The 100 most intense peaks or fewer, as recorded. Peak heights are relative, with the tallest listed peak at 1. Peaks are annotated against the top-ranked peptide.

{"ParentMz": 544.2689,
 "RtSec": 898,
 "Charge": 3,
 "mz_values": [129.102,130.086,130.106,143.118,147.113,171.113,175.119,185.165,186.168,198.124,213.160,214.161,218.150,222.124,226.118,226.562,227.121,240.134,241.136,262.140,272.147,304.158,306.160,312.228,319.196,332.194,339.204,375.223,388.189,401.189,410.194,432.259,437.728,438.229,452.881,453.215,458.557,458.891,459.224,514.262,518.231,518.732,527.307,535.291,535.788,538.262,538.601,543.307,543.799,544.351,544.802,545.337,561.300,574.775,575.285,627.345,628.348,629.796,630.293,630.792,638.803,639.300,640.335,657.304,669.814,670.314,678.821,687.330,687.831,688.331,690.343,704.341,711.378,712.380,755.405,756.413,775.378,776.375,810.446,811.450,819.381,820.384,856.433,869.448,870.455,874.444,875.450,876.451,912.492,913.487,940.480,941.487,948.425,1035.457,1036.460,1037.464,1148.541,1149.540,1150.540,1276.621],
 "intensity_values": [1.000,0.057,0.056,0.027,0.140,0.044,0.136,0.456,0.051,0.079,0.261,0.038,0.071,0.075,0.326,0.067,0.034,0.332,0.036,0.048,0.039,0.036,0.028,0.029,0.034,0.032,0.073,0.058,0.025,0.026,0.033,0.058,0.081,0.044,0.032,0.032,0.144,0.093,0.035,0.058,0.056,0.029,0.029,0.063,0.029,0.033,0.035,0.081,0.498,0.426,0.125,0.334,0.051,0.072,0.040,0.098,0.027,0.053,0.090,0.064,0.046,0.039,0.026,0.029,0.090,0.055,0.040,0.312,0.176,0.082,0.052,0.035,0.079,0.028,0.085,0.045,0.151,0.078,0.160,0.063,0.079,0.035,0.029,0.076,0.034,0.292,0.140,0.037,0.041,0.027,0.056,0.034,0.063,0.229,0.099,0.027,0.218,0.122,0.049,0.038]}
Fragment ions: y1 175.119; y2 304.158; y3 432.259; y4 561.300; y5 690.343; y6 819.381; y6++ 410.194; y7 948.425; y8 1035.457; y8++ 518.231; y9 1148.541; y9++ 574.775; y10++ 638.803; y11++ 687.330; y11+++ 458.557; y4-H2O++ 272.147; y6-H2O++ 401.189; y10-H2O++ 629.796; y10-NH3++ 630.293; y11-NH3++ 678.821; b2-H2O 240.134; prec-H2O+++ 538.262; int. PQL 339.204; b2-H2O M+1 241.136; y11+++ M+1 458.891; y11+++ M+2 459.224; y8++ M+1 518.732; prec-H2O+++ M+1 538.601; y10-NH3++ M+1 630.792; y10++ M+1 639.300; y11++ M+1 687.831; y11++ M+2 688.331; y6 M+1 820.384; y8 M+1 1036.460; y8 M+2 1037.464; y9 M+1 1149.540; y9 M+2 1150.540
Best match: EKPQLSEEEEKER
ID confidence: firm
Runners-up: none in contention
PTMs: none
Calculated mass: 1629.7846 Da
Explained intensity: 32%
Cleavages seen: 11 of 12
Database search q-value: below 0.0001
Neutral mass: 1629.785 Da
Specificity: one end was not made by the enzyme

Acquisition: The biological material was derived from Fervidobacterium pennivorans DSM 9078. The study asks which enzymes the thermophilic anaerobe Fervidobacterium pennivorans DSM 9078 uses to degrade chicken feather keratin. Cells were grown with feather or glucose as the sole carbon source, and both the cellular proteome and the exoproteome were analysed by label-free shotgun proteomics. The sample: strain: DSM 9078; genome: CP003260. The peptides come from proteins digested with trypsin. Instrument used: Orbitrap Exploris 480.